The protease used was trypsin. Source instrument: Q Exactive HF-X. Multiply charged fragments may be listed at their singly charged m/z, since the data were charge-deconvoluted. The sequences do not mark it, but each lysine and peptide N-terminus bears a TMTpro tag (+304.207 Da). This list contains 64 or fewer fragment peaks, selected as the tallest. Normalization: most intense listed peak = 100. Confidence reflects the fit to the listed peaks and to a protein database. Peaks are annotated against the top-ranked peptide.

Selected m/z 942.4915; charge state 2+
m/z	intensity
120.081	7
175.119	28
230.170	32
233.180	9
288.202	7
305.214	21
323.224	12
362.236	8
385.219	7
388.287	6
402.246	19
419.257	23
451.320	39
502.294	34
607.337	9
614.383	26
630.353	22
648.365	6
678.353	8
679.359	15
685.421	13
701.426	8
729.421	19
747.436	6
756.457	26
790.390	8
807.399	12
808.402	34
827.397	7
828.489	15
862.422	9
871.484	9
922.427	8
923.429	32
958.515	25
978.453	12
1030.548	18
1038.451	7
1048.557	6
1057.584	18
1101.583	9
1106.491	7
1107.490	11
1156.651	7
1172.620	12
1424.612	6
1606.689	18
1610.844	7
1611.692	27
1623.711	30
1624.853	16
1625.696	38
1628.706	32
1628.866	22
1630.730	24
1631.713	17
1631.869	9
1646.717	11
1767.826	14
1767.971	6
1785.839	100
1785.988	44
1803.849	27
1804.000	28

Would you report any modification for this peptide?
Yes, it carries phosphorylation on T2.

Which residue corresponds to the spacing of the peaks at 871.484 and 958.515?
The residue mass of serine (S) is 87.032, which matches the gap of 87.031.

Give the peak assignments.
y1 451.320; y2 614.383; y3 685.421; y4 756.457; y5 871.484; y6 958.515; y7 1057.584; y8 1156.651; b1 419.257; b4 827.397; b2-98 502.294; b3-98 630.353; b4-98 729.421; b5-98 828.489; b7-98 1030.548; b8-98 1101.583; b9-98 1172.620; cleaved tag 305.214

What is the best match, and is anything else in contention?
1. NT(+79.97)QVVSDAAYK, probability 99%

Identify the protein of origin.
Nebulette (NEBL, O76041), residues 812 to 822.

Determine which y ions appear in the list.
y1, y2, y3, y4, y5, y6, y7 and y8.

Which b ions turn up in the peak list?
b1 and b4.